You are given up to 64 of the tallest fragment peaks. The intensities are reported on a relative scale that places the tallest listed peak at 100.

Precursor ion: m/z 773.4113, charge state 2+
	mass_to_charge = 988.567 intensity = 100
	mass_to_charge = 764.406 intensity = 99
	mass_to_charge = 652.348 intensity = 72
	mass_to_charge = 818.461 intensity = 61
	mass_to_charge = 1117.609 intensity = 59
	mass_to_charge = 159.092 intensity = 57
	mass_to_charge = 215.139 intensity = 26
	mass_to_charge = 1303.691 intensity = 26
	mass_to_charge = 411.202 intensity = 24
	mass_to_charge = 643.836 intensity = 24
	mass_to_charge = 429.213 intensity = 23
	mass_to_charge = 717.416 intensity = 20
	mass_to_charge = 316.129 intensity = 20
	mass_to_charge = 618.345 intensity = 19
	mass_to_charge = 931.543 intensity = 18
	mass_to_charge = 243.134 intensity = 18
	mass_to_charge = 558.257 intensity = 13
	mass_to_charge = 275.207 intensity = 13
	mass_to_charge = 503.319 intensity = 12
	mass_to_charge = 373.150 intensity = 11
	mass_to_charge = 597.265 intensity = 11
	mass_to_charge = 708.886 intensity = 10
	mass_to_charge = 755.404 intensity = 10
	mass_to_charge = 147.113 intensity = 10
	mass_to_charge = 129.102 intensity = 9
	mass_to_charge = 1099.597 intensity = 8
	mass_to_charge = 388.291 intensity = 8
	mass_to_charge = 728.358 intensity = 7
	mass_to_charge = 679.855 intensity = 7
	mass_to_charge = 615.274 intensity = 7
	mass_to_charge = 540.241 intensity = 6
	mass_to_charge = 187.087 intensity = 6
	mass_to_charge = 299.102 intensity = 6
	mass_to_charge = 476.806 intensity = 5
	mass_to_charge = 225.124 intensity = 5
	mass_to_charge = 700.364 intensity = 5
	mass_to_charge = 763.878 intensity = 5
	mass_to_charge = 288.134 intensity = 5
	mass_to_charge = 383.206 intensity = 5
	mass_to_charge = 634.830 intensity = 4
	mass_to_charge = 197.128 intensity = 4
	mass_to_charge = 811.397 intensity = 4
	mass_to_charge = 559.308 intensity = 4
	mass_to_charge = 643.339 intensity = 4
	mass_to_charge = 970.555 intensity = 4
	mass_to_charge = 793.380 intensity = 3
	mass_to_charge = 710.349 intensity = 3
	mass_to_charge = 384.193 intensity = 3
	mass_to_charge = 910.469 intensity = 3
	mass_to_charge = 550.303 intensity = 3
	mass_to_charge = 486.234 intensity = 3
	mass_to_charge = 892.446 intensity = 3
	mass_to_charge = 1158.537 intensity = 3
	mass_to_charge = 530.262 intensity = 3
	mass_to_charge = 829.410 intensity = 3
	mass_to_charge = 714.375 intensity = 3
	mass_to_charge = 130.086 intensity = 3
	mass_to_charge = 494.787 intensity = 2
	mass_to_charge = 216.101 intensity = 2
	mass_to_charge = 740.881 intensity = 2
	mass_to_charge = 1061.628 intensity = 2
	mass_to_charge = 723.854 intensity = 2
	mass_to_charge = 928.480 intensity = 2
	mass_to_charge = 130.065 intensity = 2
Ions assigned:
129.102 y1-H2O
130.086 y1-NH3
147.113 y1
159.092 W immonium
215.139 a2
225.124 b2-H2O
243.134 b2
275.207 y2
288.134 internal-WE-CO
316.129 internal-WE
373.150 internal-WEG
388.291 y3
411.202 b3-H2O
429.213 b3
486.234 internal-LWEG
494.787 y9++
503.319 y4
530.262 a4
540.241 b4-H2O
550.303 y10-H2O++
558.257 b4
559.308 y10++
597.265 b5-H2O
615.274 b5
618.345 y5
643.339 y11-H2O++
643.836 y11-NH3++
652.348 y11++
700.364 b12++
708.886 y12++
710.349 b6-H2O
717.416 y6
728.358 b6
764.406 prec-H2O++
811.397 b7-H2O
818.461 y7
829.410 b7
910.469 b8-H2O
928.480 b8
931.543 y8
970.555 y9-H2O
988.567 y9
1099.597 y10-H2O
1117.609 y10
1158.537 b10
1303.691 y11
Putative peptide: ELWEGLTVDDIKK
Posterior probability: 99%
Runners-up: none
Modified residues: none; Mass error: -0.4 ppm; Intensity explained: 92%; Bonds covered: 12 of 12; Stretches of unproven order: none

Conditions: Tandem mass spectra were obtained by HCD. Sample: chemically synthesised peptides.